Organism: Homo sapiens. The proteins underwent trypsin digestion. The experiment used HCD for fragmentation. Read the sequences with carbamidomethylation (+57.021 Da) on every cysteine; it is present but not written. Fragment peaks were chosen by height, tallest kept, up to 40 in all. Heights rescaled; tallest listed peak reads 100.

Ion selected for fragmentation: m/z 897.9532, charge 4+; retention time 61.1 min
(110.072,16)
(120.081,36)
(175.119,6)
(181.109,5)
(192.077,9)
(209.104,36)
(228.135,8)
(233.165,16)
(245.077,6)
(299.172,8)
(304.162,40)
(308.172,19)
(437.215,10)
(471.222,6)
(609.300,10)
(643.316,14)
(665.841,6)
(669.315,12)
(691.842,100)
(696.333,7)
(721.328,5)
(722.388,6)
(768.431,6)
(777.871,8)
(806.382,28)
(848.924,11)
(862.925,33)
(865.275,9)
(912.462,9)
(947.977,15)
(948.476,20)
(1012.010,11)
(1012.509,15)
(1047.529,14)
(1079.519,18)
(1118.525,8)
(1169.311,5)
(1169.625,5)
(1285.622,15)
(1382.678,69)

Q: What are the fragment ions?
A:
Imm-H	110.07
Imm-F	120.08
y(1)	175.12
a(2)	181.11
b(2)	209.10
VQ internal	228.14
DE internal	245.08
AVQ internal	299.17
y(2)	304.16
b(3)	308.17
b(4)	437.22
PPFE internal	471.22
y(10)^2+	643.32
y(11)^2+	691.84
b(13)^2+	721.33
b(14)^2+	777.87
b(15)^2+	806.38
b(16)^2+	862.93
y(7)	912.46
b(18)^2+	947.98
b(18)^2+ 13C	948.48
b(19)^2+	1012.01
b(19)^2+ 13C	1012.51
b(20)^2+	1047.53
b(10)	1118.53
y(10)	1285.62
y(11)	1382.68

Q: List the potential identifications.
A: AHVESFNYAVHEGLGLAVQAIPPFEFAFKDER - 0.99

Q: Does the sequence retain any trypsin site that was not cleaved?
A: The peptide has 1, after K29.